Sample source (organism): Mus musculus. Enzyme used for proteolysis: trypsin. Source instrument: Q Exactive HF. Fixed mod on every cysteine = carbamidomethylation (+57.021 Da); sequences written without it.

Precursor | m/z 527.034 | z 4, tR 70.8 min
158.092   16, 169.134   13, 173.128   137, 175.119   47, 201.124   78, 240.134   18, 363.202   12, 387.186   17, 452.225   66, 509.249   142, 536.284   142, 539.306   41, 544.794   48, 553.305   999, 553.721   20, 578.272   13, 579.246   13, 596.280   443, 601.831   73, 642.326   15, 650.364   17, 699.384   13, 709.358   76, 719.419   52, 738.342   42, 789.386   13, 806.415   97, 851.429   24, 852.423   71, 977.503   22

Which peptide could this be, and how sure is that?
KEEPPSLRPAPPPISGGGYR (99%)

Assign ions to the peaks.
ion	m/z
y1-17	158.092
int SL-28	173.128
y1	175.119
int SL	201.124
b2-18	240.134
int PAPP	363.202
b3	387.186
y4	452.225
y5	509.249
y11^2	536.284
b10-17^2	544.794
b10^2	553.305
y6-18	578.272
y6	596.280
b11^2	601.831
b12^2	650.364
y7	709.358
y8-17	789.386
y8	806.415

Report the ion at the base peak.
What appears at m/z 553.305 is b10^2, namely the first 10 residues (KEEPPSLRPA), charge 2+.

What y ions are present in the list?
y1, y4, y5, y6, y7, y8 and y11.

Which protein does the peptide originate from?
Fibrinogen beta chain (Fgb, Q8K0E8), residues 43 to 62.

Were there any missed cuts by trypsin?
1 found, after K1.